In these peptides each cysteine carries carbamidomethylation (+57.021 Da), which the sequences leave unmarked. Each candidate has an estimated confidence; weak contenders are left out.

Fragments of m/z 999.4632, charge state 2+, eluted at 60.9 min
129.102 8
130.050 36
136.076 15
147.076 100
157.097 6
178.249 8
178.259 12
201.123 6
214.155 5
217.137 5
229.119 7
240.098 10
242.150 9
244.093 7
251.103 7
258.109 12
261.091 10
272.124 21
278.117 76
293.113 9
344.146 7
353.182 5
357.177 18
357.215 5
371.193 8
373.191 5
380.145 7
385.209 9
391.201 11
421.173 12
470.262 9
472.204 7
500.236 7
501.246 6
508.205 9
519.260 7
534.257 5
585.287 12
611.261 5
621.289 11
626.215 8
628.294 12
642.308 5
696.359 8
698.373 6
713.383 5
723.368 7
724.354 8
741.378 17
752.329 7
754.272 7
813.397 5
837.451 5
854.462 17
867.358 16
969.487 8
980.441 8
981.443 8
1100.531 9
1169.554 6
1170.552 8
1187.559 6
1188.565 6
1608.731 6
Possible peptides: {"GVDLDQLLDMSYEQLMQ": 0.99}
Elemental formula: C85H136N20O31S2 | Calculated mass: 1996.9122 Da | Error: -0.2 ppm | Matched intensity: 81% | Backbone bonds with an ion: 14 of 16 | From protein: Small ribosomal subunit protein uS19 (RPS15, P62841) | Location: 19-35 | Measured neutral mass: 1996.912 Da | Order not fixed by the main ion series: G1-V2, Y12-E13
Marked peaks: {"147.08": "y1", "278.12": "y2", "130.05": "y1-NH3", "272.12": "b3", "357.18": "internal LDQ", "854.46": "b8", "741.38": "b7", "136.08": "imm. Y", "421.17": "internal YEQ", "258.11": "internal EQ", "628.29": "b6", "391.20": "y3", "240.10": "internal EQ-H2O", "261.09": "y2-NH3", "470.26": "internal LDQL", "293.11": "internal YE", "385.21": "b4", "242.15": "internal QL", "1100.53": "b10", "508.21": "internal SYEQ", "371.19": "internal EQL", "1170.55": "b11-H2O 13C", "724.35": "b7-NH3", "129.10": "a2", "969.49": "b9", "251.10": "internal SY", "519.26": "y4", "344.15": "internal DLD", "380.15": "internal SYE", "229.12": "internal DL", "244.09": "internal DQ", "723.37": "b7-H2O", "500.24": "b5", "472.20": "internal DLDQ", "1188.57": "b11 13C", "1169.55": "b11-H2O", "1187.56": "b11", "201.12": "internal DL-CO", "501.25": "y4-H2O", "157.10": "b2", "353.18": "internal EQL-H2O", "373.19": "y3-H2O", "357.22": "a4", "713.38": "a7", "214.16": "internal QL-CO", "611.26": "b6-NH3", "534.26": "internal YEQL"}

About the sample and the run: Material from Homo sapiens was analysed. Sample details: material: cell lysate affinity pull-down; extract: anti-HA pull-down. The enzyme used for digestion was trypsin. Setup: Orbitrap Fusion Lumos, HCD.